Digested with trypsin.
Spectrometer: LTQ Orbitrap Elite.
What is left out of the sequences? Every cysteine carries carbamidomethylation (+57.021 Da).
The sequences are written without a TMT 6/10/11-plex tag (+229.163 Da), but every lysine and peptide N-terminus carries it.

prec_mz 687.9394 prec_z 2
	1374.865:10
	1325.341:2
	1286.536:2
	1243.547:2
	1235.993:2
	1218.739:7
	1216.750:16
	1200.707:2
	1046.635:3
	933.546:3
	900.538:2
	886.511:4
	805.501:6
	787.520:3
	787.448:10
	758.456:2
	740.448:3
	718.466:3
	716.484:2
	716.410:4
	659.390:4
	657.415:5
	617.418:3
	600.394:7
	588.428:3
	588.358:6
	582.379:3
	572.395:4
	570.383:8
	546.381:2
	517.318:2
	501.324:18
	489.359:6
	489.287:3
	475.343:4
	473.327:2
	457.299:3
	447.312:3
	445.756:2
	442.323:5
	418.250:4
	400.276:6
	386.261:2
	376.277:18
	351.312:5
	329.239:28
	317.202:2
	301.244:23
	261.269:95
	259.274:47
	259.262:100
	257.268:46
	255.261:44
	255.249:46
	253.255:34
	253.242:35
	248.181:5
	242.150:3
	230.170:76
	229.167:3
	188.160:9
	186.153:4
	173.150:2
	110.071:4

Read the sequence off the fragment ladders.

Given a precursor m/z of 687.9394 and a charge of 2+, the neutral mass equals 1373.864 Da.

Stepping through the y ions from the C-terminus, beginning from water plus a proton (19.018):
y1 376.277: +357.259 = K(+229.16)
y2 489.359: +113.082 = L/I
y3 617.418: +128.059 = Q
y4 718.466: +101.048 = T
y5 805.501: +87.035 = S
y6 933.546: +128.045 = Q
y7 1046.635: +113.089 = L/I
From the end of the y ladder to the whole peptide (MH+): 328.24 = V with the terminal +229.16

b ladder from the N-terminus, baseline proton = 1.007:
b1 329.239: +328.232 = V with the terminal +229.16
b2 442.323: +113.084 = L/I
b3 570.383: +128.060 = Q
b4 657.415: +87.032 = S
b5 758.456: +101.041 = T
b6 886.511: +128.055 = Q
Step from the final b ion to the whole peptide (MH+ - H2O): 470.35 = a gap (could be K(+229.16) + L/I, in either order)

Record: peptide VIQSTQLK, matched; mass 1373.865 Da, calculated. The mass differences alone cannot distinguish L from I.

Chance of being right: 99%
Matched peaks:
230.170 cleaved tag
329.239 b1
301.244 a1
376.277 y1
1374.865 precursor
570.383 b3
600.394 y3-NH3
805.501 y5
489.359 y2
657.415 b4
442.323 b2
886.511 b6
933.546 y6
617.418 y3
740.448 b5-H2O
1046.635 y7
718.466 y4
758.456 b5